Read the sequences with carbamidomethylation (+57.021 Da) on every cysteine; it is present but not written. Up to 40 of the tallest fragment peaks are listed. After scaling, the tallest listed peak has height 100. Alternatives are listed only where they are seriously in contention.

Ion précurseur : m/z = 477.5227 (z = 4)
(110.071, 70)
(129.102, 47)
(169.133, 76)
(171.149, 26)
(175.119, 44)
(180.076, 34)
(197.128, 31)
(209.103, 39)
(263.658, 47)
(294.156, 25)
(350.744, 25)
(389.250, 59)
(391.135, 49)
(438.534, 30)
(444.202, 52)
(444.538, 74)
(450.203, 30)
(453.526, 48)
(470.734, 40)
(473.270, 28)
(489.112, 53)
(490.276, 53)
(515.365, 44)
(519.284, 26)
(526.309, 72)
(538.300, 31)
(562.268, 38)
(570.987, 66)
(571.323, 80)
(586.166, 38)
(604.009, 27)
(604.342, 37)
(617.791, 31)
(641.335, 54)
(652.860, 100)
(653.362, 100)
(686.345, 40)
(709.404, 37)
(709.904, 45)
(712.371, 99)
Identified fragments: 175.12 = y1+, 515.37 = y4+, 350.74 = y6++, 652.86 = y12++, 709.40 = y13++, 473.27 = y13+++, 570.99 = y16+++, 604.01 = y17+++, 197.13 = b2+, 490.28 = b5+, 169.13 = a2+, 294.16 = int(VGH), 110.07 = imm(H), 571.32 = y16+++ iso1, 604.34 = y17+++ iso1, 653.36 = y12++ iso1, 709.90 = y13++ iso1
Putative peptide: PVVGHLGTSTEEGKKVLR
Match confidence: 0.90
Modified residues: none; Formula: C83H143N25O26; Calculated mass: 1906.0636 Da; Share of listed intensity explained: 46%; Backbone bonds with an ion: 7 of 17; Source protein: tRNA (guanine-N(7)-)-methyltransferase (METTL1, Q9UBP6); Organism: Homo sapiens; Residues the ladder does not order: V3-H5, G7-E12, G13-K14, K15-L17

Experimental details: The origin of the sample is Homo sapiens. Precursor fragmentation: HCD.